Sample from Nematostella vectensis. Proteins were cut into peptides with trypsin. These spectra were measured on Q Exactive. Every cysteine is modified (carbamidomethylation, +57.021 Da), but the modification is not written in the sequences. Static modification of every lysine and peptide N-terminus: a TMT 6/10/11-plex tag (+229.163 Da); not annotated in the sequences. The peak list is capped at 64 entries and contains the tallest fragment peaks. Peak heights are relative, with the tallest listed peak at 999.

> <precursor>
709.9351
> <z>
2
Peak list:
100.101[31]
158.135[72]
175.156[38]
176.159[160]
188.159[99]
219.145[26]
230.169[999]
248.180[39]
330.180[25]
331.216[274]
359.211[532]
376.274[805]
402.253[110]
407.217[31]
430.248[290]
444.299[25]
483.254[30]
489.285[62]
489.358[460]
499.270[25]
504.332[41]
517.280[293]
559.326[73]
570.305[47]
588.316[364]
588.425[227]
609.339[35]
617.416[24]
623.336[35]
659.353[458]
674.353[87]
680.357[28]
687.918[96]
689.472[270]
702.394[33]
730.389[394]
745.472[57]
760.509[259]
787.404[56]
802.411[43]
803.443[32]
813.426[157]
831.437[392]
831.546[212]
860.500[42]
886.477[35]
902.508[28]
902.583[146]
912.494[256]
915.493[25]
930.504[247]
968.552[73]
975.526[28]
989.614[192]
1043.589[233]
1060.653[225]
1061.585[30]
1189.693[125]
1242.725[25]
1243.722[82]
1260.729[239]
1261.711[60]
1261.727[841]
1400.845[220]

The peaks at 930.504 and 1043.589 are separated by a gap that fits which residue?
Subtraction gives 113.085, which matches the residue mass of leucine or isoleucine (L/I) (113.084).

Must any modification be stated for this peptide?
Nope.

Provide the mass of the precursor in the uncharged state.
First m/z − 1.00728, then × 2: 1417.856 Da.

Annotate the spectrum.
376.274 [y1 +K], 489.358 [y2 +I], 588.425 [y3 +V], 689.472 [y4 +T], 760.509 [y5 +A], 831.546 [y6 +A], 902.583 [y7 +A], 989.614 [y8 +S], 1060.653 [y9 +A], 359.211 [b1 +E], 430.248 [b2 +A], 517.280 [b3 +S], 588.316 [b4 +A], 659.353 [b5 +A], 730.389 [b6 +A], 831.437 [b7 +T], 930.504 [b8 +V], 1043.589 [b9 +I], 499.270 [b3-H2O], 570.305 [b4-H2O], 813.426 [b7-H2O], 912.494 [b8-H2O], 331.216 [a1], 402.253 [a2], 489.285 [a3], 702.394 [a6], 803.443 [a7], 902.508 [a8], 230.169 [whole tag]

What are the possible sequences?
1) EASAAATVIK (confidence 99%)

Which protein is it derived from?
Uncharacterized protein (NEMVEDRAFT_v1g246553, A7SPD0), residues 193 to 202.

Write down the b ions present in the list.
b1, b2, b3, b4, b5, b6, b7, b8 and b9.